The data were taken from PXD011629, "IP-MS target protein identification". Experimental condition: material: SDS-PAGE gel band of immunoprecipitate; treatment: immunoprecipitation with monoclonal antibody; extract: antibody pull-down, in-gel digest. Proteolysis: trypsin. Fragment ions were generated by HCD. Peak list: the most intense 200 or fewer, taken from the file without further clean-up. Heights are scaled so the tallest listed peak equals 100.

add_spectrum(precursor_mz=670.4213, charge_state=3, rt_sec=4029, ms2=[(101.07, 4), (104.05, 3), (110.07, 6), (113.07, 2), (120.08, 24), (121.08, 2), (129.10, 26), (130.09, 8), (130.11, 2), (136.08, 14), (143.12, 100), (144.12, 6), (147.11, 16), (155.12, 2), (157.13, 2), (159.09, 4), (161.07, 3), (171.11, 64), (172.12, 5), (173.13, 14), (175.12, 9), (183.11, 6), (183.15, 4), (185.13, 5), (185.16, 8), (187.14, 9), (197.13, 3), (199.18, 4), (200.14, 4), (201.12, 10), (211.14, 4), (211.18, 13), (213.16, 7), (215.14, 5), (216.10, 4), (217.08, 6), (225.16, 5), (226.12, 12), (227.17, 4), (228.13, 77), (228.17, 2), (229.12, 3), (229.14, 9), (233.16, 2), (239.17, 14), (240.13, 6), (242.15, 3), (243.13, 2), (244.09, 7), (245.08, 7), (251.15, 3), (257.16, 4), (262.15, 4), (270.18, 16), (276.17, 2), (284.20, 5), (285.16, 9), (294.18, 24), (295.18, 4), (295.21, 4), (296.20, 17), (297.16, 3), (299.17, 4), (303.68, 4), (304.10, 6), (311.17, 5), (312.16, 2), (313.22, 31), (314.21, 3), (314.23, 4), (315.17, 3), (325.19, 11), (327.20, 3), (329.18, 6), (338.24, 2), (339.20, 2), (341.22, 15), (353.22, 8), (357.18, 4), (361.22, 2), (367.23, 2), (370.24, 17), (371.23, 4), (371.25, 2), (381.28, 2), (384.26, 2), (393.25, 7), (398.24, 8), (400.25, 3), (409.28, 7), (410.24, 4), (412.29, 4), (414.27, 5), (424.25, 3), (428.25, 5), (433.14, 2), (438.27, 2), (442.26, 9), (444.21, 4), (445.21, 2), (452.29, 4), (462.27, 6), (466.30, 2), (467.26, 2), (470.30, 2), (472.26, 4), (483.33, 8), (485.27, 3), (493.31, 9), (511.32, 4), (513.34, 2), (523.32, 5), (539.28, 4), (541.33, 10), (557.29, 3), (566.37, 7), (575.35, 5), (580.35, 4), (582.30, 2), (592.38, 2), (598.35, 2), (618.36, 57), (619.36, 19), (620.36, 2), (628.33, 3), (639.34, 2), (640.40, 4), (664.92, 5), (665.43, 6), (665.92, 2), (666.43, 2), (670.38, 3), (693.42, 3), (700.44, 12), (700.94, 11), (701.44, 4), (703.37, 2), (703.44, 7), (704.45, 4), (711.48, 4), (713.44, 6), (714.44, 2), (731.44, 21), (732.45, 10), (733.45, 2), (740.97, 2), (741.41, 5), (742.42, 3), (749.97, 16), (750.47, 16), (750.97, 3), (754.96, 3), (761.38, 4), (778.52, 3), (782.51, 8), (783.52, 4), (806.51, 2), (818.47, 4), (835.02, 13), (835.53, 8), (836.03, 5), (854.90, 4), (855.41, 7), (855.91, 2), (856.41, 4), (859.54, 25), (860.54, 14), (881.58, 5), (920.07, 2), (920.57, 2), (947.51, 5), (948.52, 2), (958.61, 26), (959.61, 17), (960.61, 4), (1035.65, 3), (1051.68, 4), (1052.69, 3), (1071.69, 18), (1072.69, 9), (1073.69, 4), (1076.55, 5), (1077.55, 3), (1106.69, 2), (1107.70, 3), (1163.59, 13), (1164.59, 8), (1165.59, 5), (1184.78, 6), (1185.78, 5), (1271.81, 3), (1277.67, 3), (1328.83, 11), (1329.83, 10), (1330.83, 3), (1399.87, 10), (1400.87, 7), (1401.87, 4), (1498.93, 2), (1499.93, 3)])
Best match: GLGLGIVAGSLLVKLPQVFK - 99%
Intensity explained: 66%; Bond coverage: 17 of 19; Source protein: Mannose-P-dolichol utilization defect 1 protein (MPDU1, O75352); Position in protein: 45-64; Measured neutral mass: 2008.242 Da; Residues the ladder does not order: G1-L2, P16-Q17
Explained peaks: 143.12 [a2] | 228.13 [b3] | 171.11 [b2] | 618.36 [y5] | 313.22 [a4] | 958.61 [y8] | 129.10 [y1-H2O] | 859.54 [y7] | 294.18 [y2] | 120.08 [immonium F] | 731.44 [y6] | 619.36 [y5 isotope] | 1071.69 [y9] | 370.24 [a5] | 959.61 [y8 isotope] | 296.20 [int. SLL-H2O] | 147.11 [y1] | 750.47 [y14^2+ isotope] | 749.97 [y14^2+] | 270.18 [int. GIV] | 341.22 [b4] | 860.54 [y7 isotope] | 835.02 [y16^2+] | 700.44 [y13^2+] | 226.12 [int. PQ] | 1328.83 [y12] | 325.19 [int. PQV] | 700.94 [y13^2+ isotope] | 1329.83 [y12 isotope] | 732.45 [y6 isotope] | 1399.87 [y13] | 229.14 [b3 isotope] | 1072.69 [y9 isotope] | 493.31 [b6-H2O] | 185.16 [int. IV-CO] | 130.09 [y1-NH3] | 398.24 [b5] | 835.53 [y16^2+ isotope] | 483.33 [a6] | 213.16 [int. IV] | 1400.87 [y13 isotope] | 393.25 [y3] | 144.12 [a2 isotope] | 1184.78 [y10] | 664.92 [y12^2+] | 1185.78 [y10 isotope] | 284.20 [int. LGL] | 172.12 [b2 isotope] | 836.03 [y16^2+ 2nd isotope] | 960.61 [y8 2nd isotope] | 472.26 [int. PQVF] | 701.44 [y13^2+ 2nd isotope] | 1073.69 [y9 2nd isotope] | 227.17 [int. LL] | 216.10 [int. AGS] | 183.15 [int. LP-CO] | 199.18 [int. LL-CO] | 314.23 [a4 isotope] | 1401.87 [y13 2nd isotope] | 200.14 [a3] | 511.32 [b6] | 101.07 [immonium Q] | 295.18 [y2 isotope] | 211.14 [int. LP] | 371.23 [int. GSLL] | 197.13 [y3^2+] | 1271.81 [y11] | 750.97 [y14^2+ 2nd isotope] | 1330.83 [y12 2nd isotope] | 1499.93 [y14 isotope] | 315.17 [int. VAGS] | 314.21 [int. SLL] | 1498.93 [y14] | 620.36 [y5 2nd isotope] | 920.07 [y18^2+] | 733.45 [y6 2nd isotope] | 740.97 [y14-H2O^2+] | 920.57 [y18^2+ isotope] | 130.11 [y1-H2O isotope] | 228.17 [int. VK] | 339.20 [int. LPQ] | 806.51 [y15^2+] | 121.08 [immonium F isotope] | 438.27 [int. LPQV] | 371.25 [a5 isotope] | 592.38 [b7-H2O] | 276.17 [y2-H2O]
Likely interfering peptide: SLQDIIAILGMDELSEEDKLTVSR (4+, m/z 669.60): 175.12 [y1] | 201.12 [b2] | 262.15 [y2] | 329.18 [b3] | 361.22 [y3] | 444.21 [b4] | 462.27 [y4] | 557.29 [b5] | 575.35 [y5] | 670.38 [b6] | 703.44 [y6] | 741.41 [b7] | 818.47 [y7] | 947.51 [y8] | 1076.55 [y9] | 1163.59 [y10]